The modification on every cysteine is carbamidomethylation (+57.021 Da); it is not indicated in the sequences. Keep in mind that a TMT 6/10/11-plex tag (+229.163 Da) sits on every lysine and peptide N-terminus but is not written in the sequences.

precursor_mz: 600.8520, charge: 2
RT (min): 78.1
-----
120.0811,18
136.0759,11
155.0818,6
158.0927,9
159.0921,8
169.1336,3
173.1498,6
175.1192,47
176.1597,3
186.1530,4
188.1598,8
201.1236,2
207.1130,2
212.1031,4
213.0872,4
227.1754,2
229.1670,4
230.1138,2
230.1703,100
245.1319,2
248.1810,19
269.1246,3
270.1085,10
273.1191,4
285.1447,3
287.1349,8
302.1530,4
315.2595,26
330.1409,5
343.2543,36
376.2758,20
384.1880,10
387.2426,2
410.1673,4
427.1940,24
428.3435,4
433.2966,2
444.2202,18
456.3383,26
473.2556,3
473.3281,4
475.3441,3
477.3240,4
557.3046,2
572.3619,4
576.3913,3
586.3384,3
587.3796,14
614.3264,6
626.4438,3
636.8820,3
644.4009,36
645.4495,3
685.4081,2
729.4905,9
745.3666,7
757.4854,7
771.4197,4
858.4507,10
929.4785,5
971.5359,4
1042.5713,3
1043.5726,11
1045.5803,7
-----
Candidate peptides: {"LLMGIPGDR": 0.99}
Modified residues: only the fixed ones | Calculated monoisotopic mass: 1199.6899 Da | Precursor error: -0.4 ppm | Explained intensity: 65% | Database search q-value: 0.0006 | Protein: UV excision repair protein RAD23 homolog B (Rad23b, P54728) | Residues: 225-233 | Observed mass: 1199.689 Da | Residues the ladder does not order: P6-D8
Assignments:
* 155.0818 = internal-PG
* 158.0927 = y_1-NH3
* 175.1192 = y_1
* 230.1703 = whole tag
* 245.1319 = internal-LM
* 270.1085 = internal-PGD
* 273.1191 = y_2-NH3
* 302.1530 = internal-LMG
* 315.2595 = a_1
* 330.1409 = y_3-NH3
* 343.2543 = b_1
* 427.1940 = y_4-NH3
* 428.3435 = a_2
* 444.2202 = y_4
* 456.3383 = b_2
* 557.3046 = y_5
* 587.3796 = b_3
* 614.3264 = y_6
* 644.4009 = b_4
* 729.4905 = a_5
* 745.3666 = y_7
* 757.4854 = b_5
* 858.4507 = y_8

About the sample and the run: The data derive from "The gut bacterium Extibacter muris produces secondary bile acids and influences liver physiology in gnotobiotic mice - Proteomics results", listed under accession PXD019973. In terms of species, the sample is from Mus musculus. Experimental condition: material: liver. Digestion: trypsin. Tandem mass spectra were obtained on Q Exactive HF.